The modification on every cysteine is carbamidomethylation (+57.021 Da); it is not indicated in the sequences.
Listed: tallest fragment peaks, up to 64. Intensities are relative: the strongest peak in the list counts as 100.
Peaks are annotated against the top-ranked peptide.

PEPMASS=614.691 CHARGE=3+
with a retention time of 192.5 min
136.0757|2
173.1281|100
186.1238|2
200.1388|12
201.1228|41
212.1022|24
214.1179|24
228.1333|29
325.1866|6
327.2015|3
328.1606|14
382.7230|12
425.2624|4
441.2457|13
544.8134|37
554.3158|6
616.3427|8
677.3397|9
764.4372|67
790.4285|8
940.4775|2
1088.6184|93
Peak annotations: a(2) 173.1281 | y(9) 1088.6184 | y(6) 764.4372 | b(2) 201.1228 | y(9)++ 544.8134 | int. LN 228.1333 | int. NV 214.1179 | int. PN 212.1022 | int. NVN 328.1606 | int. LNVN 441.2457 | int. LN-CO 200.1388 | y(6)++ 382.7230 | int. NIP 325.1866 | y(3) 425.2624 | int. VLN 327.2015 | int. NV-CO 186.1238
Sequences that fit:
* TVLNVNIPNLPLEHIR 0.90
Modified residues: none | Molecular formula: C83H140N24O23 | Theoretical neutral mass: 1841.0523 Da | Protein: 5'-nucleotidase SurE (surE, Q88MF1) | Protein positions: 155-170

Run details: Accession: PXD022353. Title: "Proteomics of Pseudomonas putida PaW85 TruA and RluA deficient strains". The sample is from Pseudomonas putida KT2440. Conditions of this sample: strain: PaW85 (KT2440 isogenic); material: whole cells; genotype: truA deletion; medium: M9 glucose + casamino acids; time: mid-log phase. The peptides result from digestion with trypsin. The experiment used LTQ Orbitrap XL as its mass spectrometer.